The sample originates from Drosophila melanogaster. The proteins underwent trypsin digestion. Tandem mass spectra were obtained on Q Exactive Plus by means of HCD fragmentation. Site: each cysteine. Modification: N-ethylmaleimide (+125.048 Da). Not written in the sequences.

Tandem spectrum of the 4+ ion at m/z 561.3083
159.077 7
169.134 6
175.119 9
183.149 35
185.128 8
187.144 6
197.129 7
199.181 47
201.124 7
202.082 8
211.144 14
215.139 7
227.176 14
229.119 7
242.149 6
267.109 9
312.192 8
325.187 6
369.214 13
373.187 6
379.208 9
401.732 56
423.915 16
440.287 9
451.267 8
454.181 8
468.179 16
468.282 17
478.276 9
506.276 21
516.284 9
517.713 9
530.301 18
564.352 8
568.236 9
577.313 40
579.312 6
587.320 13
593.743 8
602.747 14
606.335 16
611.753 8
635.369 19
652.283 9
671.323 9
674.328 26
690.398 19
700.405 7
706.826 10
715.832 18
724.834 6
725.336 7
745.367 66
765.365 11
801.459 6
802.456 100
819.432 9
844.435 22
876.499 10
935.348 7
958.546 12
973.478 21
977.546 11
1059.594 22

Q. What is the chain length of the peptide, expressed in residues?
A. 20 residues long.

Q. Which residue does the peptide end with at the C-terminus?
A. Residue: arginine (R).

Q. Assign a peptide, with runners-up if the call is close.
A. HEFFLAVEPITGVPVQVHGR[Label:13C(6)15N(4)] [99%]

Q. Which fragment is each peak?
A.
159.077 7 int. TG
169.134 6 int. VP-CO
175.119 9 unknown
183.149 35 int. PI-CO
185.128 8 y1
187.144 6 int. IT-CO
197.129 7 int. VP
199.181 47 unknown
201.124 7 int. VE-CO
202.082 8 unknown
211.144 14 int. PI
215.139 7 int. IT
227.176 14 unknown
229.119 7 int. VE
242.149 6 y2
267.109 9 b2
312.192 8 int. PIT
325.187 6 int. PVQ
369.214 13 int. PITG
373.187 6 b6++
379.208 9 y3
401.732 56 y7++
423.915 16 y12+++
440.287 9 unknown
451.267 8 y8++
454.181 8 unknown
468.179 16 unknown
468.282 17 int. PITGV
478.276 9 y4
506.276 21 unknown
516.284 9 unknown
517.713 9 unknown
530.301 18 y10++
564.352 8 unknown
568.236 9 unknown
577.313 40 unknown
579.312 6 unknown
587.320 13 unknown
593.743 8 unknown
602.747 14 unknown
606.335 16 y5
611.753 8 unknown
635.369 19 y12++
652.283 9 unknown
671.323 9 unknown
674.328 26 b5
690.398 19 unknown
700.405 7 unknown
706.826 10 unknown
715.832 18 unknown
724.834 6 unknown
725.336 7 unknown
745.367 66 b6
765.365 11 unknown
801.459 6 unknown
802.456 100 y7
819.432 9 unknown
844.435 22 b7
876.499 10 unknown
935.348 7 unknown
958.546 12 y9
973.478 21 b8
977.546 11 unknown
1059.594 22 y10